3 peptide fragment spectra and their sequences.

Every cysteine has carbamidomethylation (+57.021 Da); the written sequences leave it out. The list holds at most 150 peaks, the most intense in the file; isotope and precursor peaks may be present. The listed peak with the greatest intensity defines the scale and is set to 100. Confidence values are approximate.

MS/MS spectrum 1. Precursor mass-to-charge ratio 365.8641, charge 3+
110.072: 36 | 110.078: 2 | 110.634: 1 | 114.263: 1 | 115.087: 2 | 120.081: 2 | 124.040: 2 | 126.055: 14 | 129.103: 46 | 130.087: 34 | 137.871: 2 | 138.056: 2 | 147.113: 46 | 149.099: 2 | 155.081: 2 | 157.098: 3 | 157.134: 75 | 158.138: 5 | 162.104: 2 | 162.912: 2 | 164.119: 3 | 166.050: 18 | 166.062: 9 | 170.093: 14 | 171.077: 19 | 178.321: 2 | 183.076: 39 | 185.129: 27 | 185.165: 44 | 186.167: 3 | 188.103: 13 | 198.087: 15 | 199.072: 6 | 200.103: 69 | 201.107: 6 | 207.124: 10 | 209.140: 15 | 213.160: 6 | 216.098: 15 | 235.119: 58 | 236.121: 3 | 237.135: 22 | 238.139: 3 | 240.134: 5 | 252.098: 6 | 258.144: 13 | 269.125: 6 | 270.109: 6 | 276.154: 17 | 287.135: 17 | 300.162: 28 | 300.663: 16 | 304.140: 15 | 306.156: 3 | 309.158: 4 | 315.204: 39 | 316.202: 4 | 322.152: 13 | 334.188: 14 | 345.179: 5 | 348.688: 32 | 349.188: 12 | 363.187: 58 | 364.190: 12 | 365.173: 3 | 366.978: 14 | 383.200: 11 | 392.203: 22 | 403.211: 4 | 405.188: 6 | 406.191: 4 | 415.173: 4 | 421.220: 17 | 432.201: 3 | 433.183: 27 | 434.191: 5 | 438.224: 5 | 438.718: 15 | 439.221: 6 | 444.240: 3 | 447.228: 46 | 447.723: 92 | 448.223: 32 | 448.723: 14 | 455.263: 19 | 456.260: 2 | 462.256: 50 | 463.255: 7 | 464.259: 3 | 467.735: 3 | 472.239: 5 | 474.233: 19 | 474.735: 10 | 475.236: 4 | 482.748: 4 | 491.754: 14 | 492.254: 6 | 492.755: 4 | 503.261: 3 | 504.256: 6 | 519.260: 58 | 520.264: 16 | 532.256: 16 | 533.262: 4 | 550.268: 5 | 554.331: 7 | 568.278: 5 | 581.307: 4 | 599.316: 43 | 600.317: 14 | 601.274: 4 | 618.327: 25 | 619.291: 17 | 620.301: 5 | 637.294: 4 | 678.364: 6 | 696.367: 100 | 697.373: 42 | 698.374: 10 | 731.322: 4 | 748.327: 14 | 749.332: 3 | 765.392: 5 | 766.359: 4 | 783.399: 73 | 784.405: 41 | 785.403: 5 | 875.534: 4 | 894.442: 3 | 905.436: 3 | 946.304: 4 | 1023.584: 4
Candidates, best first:
- LAQSPHVSEK	confident, 99%
Calculated mass: 1094.5720 Da
Matched intensity: 68%
Bond coverage: 9 of 9
Assigned peaks: 147.113 y1; 276.154 y2; 363.187 y3; 462.256 y4; 599.316 y5; 300.162 y5++; 696.367 y6; 348.688 y6++; 783.399 y7; 392.203 y7++; 491.754 y9++; 185.129 b2; 129.103 y1-H2O; 130.087 y1-NH3; 258.144 y2-H2O; 345.179 y3-H2O; 581.307 y5-H2O; 678.364 y6-H2O; 765.392 y7-H2O; 447.228 y8-H2O++; 447.723 y8-NH3++; 482.748 y9-H2O++; 309.158 b6-NH3++; 157.134 a2; 188.103 int(QS-CO); 198.087 int(QS-H2O); 200.103 int(AQ); 207.124 int(PH-CO); 209.140 int(HV-CO); 216.098 int(QS); 235.119 int(PH); 237.135 int(HV); 269.125 int(AQS-H2O); 287.135 int(AQS); 304.140 int(SPH-H2O); 322.152 int(SPH); 334.188 int(PHV); 421.220 int(SPHV); 110.072 Imm-H; 158.138 a2 isotope; 201.107 int(AQ) isotope; 236.121 int(PH) isotope; 238.139 int(HV) isotope; 300.663 y5++ isotope; 349.188 y6++ isotope; 364.190 y3 isotope; 448.223 y8-NH3++ isotope; 448.723 y8-NH3++ 2nd isotope; 463.255 y4 isotope; 464.259 y4 2nd isotope; 492.254 y9++ isotope; 492.755 y9++ 2nd isotope; 600.317 y5 isotope; 697.373 y6 isotope; 698.374 y6 2nd isotope; 784.405 y7 isotope; 785.403 y7 2nd isotope

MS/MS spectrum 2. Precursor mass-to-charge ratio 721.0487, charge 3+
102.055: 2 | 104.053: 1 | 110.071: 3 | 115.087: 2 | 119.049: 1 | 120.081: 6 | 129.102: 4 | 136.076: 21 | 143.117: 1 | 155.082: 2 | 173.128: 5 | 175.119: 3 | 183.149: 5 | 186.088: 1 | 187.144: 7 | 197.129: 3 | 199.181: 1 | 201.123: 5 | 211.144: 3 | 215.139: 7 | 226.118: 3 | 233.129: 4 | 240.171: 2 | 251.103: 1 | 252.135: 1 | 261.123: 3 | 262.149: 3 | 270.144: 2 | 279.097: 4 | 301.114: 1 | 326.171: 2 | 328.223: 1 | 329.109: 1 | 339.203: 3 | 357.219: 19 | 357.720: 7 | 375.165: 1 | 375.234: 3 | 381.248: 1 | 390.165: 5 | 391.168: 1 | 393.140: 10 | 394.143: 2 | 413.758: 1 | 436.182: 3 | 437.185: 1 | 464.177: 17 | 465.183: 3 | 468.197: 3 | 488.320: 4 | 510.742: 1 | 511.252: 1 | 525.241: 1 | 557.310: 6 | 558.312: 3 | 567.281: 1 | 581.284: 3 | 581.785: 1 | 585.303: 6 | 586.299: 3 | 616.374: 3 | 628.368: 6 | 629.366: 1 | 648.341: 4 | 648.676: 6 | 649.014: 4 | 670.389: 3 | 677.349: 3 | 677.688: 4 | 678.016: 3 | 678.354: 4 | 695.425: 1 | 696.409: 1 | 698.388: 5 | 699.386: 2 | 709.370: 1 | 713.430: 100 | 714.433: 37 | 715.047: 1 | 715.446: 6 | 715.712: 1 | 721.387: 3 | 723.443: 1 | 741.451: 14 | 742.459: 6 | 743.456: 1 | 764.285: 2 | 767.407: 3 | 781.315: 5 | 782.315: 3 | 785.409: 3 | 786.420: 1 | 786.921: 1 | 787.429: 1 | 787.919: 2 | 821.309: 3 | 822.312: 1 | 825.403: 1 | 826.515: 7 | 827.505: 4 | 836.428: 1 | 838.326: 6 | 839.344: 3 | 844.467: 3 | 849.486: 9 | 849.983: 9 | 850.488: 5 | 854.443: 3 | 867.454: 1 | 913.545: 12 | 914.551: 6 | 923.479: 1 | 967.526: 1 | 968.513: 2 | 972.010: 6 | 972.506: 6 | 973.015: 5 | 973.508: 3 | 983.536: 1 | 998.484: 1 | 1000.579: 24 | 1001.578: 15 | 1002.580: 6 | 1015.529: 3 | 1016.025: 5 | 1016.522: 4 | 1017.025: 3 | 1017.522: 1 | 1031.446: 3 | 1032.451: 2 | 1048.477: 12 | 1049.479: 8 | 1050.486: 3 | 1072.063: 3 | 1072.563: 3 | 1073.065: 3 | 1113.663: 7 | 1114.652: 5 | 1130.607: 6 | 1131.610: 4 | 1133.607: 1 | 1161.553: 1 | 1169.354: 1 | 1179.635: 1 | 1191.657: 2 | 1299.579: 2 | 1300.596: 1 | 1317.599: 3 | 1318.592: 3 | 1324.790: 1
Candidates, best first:
- YDNAPGYGPIISSLPQLLSR	confident, 99%
Calculated mass: 2160.1215 Da
Matched intensity: 61%
Bond coverage: 14 of 19
Source protein: Cleavage and polyadenylation specificity factor subunit 5 (NUDT21, O43809)
Protein's organism: Homo sapiens
Assigned peaks: 175.119 y1; 262.149 y2; 375.234 y3; 488.320 y4; 616.374 y5; 713.430 y6; 357.219 y6++; 826.515 y7; 413.758 y7++; 913.545 y8; 1000.579 y9; 1113.663 y10; 849.486 y16++; 279.097 b2; 393.140 b3; 464.177 b4; 781.315 b7; 1048.477 b10; 1161.553 b11; 695.425 y6-H2O; 696.409 y6-NH3; 764.285 b7-NH3; 821.309 b8-NH3; 1031.446 b10-NH3; 1317.599 b13-H2O; 251.103 a2; 436.182 a4; 715.047 precursor-H2O+++; 155.082 int(PG); 173.128 int(IS-CO); 183.149 int(PI-CO); 186.088 int(NA); 201.123 int(IS); 211.144 int(PI); 226.118 int(PQ); 301.114 int(DNA); 339.203 int(LPQ); 375.165 int(PGYG); 381.248 int(GPII); 585.303 int(PGYGPI); 136.076 Imm-Y; 357.720 y6++ isotope; 394.143 b3 isotope; 437.185 a4 isotope; 465.183 b4 isotope; 714.433 y6 isotope; 782.315 b7 isotope; 822.312 b8-NH3 isotope; 849.983 y16++ isotope; 850.488 y16++ 2nd isotope; 914.551 y8 isotope; 1001.578 y9 isotope; 1002.580 y9 2nd isotope; 1032.451 b10-NH3 isotope; 1049.479 b10 isotope; 1050.486 b10 2nd isotope; 1318.592 b13-H2O isotope

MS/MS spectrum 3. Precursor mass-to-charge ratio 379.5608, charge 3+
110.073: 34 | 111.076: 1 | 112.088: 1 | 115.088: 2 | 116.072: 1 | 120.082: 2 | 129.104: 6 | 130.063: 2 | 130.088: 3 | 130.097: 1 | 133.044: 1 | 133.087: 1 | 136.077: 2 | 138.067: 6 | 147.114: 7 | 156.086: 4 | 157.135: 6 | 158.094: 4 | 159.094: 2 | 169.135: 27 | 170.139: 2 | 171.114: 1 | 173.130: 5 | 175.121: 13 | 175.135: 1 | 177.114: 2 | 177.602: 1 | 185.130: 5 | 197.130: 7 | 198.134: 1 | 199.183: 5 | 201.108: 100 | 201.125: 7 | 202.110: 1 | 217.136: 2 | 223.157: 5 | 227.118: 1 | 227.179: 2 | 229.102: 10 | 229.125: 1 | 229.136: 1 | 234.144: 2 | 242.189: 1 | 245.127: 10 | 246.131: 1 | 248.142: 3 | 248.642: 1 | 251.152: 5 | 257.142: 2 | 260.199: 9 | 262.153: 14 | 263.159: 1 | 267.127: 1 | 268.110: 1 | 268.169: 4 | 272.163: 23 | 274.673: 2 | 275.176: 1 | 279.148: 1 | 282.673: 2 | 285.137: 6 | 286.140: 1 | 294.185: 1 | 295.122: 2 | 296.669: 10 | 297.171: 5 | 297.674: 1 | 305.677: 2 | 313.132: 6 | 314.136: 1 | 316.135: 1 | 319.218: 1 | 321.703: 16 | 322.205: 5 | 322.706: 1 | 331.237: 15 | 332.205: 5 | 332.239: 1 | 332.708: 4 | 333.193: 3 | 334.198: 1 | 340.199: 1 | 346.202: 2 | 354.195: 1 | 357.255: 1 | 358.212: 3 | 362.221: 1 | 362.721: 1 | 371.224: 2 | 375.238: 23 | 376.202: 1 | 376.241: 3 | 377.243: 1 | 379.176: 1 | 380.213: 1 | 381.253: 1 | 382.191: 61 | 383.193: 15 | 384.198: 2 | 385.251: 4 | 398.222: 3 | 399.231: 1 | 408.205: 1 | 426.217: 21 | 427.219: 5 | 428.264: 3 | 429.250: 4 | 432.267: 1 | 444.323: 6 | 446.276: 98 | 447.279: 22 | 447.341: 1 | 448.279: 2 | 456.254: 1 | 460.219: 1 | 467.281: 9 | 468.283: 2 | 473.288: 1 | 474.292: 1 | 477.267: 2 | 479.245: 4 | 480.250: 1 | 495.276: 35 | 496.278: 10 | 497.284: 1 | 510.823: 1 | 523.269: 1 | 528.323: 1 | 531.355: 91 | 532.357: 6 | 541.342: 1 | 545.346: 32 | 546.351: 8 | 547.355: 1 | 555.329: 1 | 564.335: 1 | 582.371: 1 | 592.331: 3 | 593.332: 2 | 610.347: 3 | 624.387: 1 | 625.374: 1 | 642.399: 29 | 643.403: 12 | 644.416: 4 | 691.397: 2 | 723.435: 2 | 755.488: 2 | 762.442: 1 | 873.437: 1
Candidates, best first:
- PFHIPVALSR	confident, 99%
Calculated mass: 1135.6502 Da
Matched intensity: 61%
Bond coverage: 7 of 9
Source protein: 3-galactosyl-N-acetylglucosaminide 4-alpha-L-fucosyltransferase FUT3 (FUT3, P21217)
Protein's organism: Homo sapiens
Assigned peaks: 175.121 y1; 262.153 y2; 375.238 y3; 446.276 y4; 545.346 y5; 642.399 y6; 321.703 y6++; 755.488 y7; 382.191 b3; 495.276 b4; 248.142 b4++; 592.331 b5; 296.669 b5++; 691.397 b6; 346.202 b6++; 762.442 b7; 158.094 y1-NH3; 358.212 y3-NH3; 428.264 y4-H2O; 429.250 y4-NH3; 528.323 y5-NH3; 624.387 y6-H2O; 625.374 y6-NH3; 227.118 b2-H2O; 477.267 b4-H2O; 217.136 a2; 354.195 a3; 467.281 a4; 564.335 a5; 157.135 int(AL-CO); 169.135 int(PV-CO); 171.114 int(VA); 173.130 int(LS-CO); 185.130 int(AL); 197.130 int(PV); 201.125 int(LS); 223.157 int(HI-CO); 251.152 int(HI); 257.142 int(FH-CO); 268.169 int(PVA); 272.163 int(ALS); 285.137 int(FH); 381.253 int(IPVA); 398.222 int(FHI); 447.279 int(HIPV); 468.283 int(PVALS); 110.073 Imm-H; 112.088 Imm-R-NH3; 120.082 Imm-F; 111.076 Imm-H isotope; 170.139 int(PV-CO) isotope; 198.134 int(PV) isotope; 248.642 b4++ isotope; 263.159 y2 isotope; 286.140 int(FH) isotope; 297.171 b5++ isotope; 297.674 b5++ 2nd isotope; 322.205 y6++ isotope; 322.706 y6++ 2nd isotope; 376.241 y3 isotope; 377.243 y3 2nd isotope; 383.193 b3 isotope; 384.198 b3 2nd isotope; 448.279 int(HIPV) isotope; 496.278 b4 isotope; 497.284 b4 2nd isotope; 546.351 y5 isotope; 547.355 y5 2nd isotope; 593.332 b5 isotope; 643.403 y6 isotope

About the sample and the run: Sample origin: Homo sapiens. Fragmentation type: HCD.